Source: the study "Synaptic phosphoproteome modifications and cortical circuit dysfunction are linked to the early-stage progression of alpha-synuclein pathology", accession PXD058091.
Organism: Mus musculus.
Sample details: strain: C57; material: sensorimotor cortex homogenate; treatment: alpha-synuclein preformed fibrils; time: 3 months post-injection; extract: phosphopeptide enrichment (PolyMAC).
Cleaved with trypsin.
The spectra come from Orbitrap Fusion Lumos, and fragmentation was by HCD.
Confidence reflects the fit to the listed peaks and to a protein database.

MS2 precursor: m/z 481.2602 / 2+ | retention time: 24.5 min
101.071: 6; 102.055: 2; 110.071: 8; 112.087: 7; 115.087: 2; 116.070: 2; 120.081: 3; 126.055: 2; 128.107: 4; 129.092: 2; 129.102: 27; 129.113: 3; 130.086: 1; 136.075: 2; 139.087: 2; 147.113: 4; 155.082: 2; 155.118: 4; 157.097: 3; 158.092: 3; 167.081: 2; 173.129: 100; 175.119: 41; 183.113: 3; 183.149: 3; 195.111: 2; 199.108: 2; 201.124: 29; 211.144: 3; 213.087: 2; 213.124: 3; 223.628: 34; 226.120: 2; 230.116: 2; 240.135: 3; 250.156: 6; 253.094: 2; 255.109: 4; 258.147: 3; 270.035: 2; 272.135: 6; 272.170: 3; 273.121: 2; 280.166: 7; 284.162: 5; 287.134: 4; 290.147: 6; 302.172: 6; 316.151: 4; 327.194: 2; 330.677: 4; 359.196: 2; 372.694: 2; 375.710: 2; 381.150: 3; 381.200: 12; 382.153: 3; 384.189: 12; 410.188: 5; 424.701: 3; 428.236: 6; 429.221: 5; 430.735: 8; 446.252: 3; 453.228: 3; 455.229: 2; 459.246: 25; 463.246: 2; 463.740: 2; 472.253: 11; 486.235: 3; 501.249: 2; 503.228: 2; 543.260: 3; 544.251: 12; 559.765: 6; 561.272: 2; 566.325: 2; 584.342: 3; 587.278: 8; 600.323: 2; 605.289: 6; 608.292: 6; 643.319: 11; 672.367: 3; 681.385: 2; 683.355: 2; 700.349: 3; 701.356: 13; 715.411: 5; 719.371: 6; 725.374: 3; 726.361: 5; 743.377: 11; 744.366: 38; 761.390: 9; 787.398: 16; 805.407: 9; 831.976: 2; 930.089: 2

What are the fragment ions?
R-NH3 immonium at 112.087, R immonium at 129.113, y1-NH3 at 158.092, a2 at 173.129, y1 at 175.119, b2-H2O at 183.113, b2 at 201.124, y2-H2O at 272.135, y2-NH3 at 273.121, b3-H2O at 284.162, y2 at 290.147, b3 at 302.172, int TVD at 316.151, y5^2 at 330.677, y6^2 at 381.200, y3-H2O at 428.236, y3-NH3 at 429.221, y7^2 at 430.735, y3 at 446.252, precursor-H2O^2 at 472.253, int VDRD at 486.235, y4-H2O at 543.260, y4-NH3 at 544.251, y4 at 561.272, y5-NH3 at 643.319, b6 at 672.367, y6-H2O at 743.377, y6-NH3 at 744.366, y6 at 761.390, b7 at 787.398

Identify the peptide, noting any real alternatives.
#1 TVTVDRDR: 99%

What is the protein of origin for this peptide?
Syntaxin-1A (Stx1a, O35526), residues 21 to 28.

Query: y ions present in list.
y1, y2, y3, y4, y5, y6 and y7.

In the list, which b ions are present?
b2, b3, b6 and b7.

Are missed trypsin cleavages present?
Cleavage did not occur after R6; the total is 1.